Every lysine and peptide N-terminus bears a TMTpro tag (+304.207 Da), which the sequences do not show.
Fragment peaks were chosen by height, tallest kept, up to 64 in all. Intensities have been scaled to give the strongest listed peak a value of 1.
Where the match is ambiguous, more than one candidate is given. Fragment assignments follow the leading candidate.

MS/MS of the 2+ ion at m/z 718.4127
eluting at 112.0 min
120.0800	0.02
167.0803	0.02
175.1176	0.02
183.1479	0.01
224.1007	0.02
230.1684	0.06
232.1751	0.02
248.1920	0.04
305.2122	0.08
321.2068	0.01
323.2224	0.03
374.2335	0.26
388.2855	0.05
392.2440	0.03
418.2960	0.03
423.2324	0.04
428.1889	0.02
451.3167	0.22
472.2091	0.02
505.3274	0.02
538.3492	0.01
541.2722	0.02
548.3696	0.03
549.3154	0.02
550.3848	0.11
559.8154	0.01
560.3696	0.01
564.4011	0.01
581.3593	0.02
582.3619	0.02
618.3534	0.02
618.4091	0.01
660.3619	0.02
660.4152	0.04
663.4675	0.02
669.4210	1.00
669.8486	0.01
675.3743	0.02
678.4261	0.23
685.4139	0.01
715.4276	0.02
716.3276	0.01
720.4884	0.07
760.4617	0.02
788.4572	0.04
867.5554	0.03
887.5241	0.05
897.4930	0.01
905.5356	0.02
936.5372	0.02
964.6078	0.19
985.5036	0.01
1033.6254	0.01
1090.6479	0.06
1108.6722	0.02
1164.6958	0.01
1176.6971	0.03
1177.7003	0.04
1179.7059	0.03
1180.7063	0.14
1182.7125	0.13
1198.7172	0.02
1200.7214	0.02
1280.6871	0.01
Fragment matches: 451.32 -> y1+ +K; 550.38 -> y2+ +V; 663.47 -> y3+ +I; 720.49 -> y4+ +G; 867.56 -> y5+ +F; 964.61 -> y6+ +P; 472.21 -> b1+ +S(+79.97); 716.33 -> b3+ +PF; 985.50 -> b6+ +GIV; 618.35 -> b3-H3PO4+; 675.37 -> b4-H3PO4+; 788.46 -> b5-H3PO4+; 887.52 -> b6-H3PO4+; 541.27 -> a2+; 669.42 -> prec-H3PO4++; 120.08 -> Imm-F; 305.21 -> whole tag
Possible sequences:
- S(+79.97)PFGIVK (0.99)
Elemental formula: C52[13C]14H109N10[15N]4O18P
Monoisotopic mass: 1434.8133 Da
Precursor error: -1.7 ppm
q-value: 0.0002
Observed mass: 1434.811 Da
Residues the ladder does not order: none

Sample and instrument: Conditions of this sample: fraction: 7. The proteins had been digested by trypsin. Fragment ions were generated by HCD.